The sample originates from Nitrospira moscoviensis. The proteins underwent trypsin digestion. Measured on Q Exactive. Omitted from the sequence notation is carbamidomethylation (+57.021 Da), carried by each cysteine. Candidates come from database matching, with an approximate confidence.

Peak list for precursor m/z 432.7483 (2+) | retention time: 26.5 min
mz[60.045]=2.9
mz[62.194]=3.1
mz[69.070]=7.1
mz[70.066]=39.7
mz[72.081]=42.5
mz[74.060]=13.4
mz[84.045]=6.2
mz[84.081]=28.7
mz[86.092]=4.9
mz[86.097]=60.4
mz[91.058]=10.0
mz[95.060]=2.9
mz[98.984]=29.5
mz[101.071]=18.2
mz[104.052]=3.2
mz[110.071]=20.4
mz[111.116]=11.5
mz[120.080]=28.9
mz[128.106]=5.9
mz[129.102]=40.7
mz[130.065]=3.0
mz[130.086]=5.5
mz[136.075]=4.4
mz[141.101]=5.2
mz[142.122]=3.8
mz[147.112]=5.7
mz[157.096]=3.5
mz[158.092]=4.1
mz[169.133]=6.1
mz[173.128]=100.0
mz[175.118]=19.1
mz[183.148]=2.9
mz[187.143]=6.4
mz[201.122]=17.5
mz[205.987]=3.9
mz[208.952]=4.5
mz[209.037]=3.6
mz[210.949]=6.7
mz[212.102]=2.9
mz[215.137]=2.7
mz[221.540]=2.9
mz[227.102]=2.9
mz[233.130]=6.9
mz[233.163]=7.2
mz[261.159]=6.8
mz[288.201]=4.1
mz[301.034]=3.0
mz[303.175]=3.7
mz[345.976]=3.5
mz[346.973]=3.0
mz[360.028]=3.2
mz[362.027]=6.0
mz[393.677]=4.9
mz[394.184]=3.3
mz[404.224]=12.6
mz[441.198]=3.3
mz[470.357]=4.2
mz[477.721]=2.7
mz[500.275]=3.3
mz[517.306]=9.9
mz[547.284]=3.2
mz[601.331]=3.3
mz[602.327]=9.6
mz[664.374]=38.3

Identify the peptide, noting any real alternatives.
TVFIQTR (85%) or another sequence or form (15%)

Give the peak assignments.
  72.081 imm(V)
  74.060 a1
  84.045 imm(Q-NH3)
  86.097 imm(L/I)
  101.071 imm(Q)
  120.080 imm(F)
  158.092 y1-NH3
  173.128 a2
  175.118 y1
  201.122 b2
  233.163 int. FI-CO
  261.159 int. FI
  404.224 y3
  500.275 y4-NH3
  517.306 y4
  664.374 y5

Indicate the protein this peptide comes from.
Putative Lipoprotein, TraT related (NITMOv2_4833, A0A0K2GJT5), residues 41 to 47.

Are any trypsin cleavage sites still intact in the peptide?
None present.

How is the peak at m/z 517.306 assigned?
Ion y4 is the peak at m/z 517.306: the last 4 residues (IQTR), charge 1+.